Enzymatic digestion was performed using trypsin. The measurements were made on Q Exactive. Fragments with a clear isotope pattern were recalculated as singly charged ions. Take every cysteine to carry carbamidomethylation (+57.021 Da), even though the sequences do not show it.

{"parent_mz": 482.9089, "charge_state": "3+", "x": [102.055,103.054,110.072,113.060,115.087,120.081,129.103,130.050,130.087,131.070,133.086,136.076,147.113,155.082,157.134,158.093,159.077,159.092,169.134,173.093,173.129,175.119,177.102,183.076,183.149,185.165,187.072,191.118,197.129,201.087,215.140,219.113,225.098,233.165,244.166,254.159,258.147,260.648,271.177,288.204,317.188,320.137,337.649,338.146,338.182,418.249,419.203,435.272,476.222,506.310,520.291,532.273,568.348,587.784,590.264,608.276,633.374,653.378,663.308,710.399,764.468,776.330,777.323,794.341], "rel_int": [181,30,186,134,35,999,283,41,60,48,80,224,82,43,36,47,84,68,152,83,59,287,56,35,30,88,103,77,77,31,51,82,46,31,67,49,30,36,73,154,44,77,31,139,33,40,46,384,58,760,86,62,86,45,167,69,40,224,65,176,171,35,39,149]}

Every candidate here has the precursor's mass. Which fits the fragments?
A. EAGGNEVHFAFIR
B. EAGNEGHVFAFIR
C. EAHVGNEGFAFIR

The answer is C. b and y ions with a match: 7 for A, 7 for B and 11 for C.

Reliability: 0.99
Explained peaks: 102.055 (a1); 110.072 (H immonium); 120.081 (F immonium); 158.093 (y1-NH3); 159.077 (EG-CO internal); 173.093 (a2); 175.119 (y1); 183.076 (b2-H2O); 187.072 (EG internal); 201.087 (b2); 219.113 (b4^2); 271.177 (y2-NH3); 288.204 (y2); 320.137 (b3-H2O); 338.146 (b3); 418.249 (y3-NH3); 419.203 (b4-H2O); 435.272 (y3); 476.222 (b5-H2O); 506.310 (y4); 590.264 (b6-H2O); 608.276 (b6); 653.378 (y5); 710.399 (y6); 776.330 (b8-H2O); 777.323 (b8-NH3); 794.341 (b8)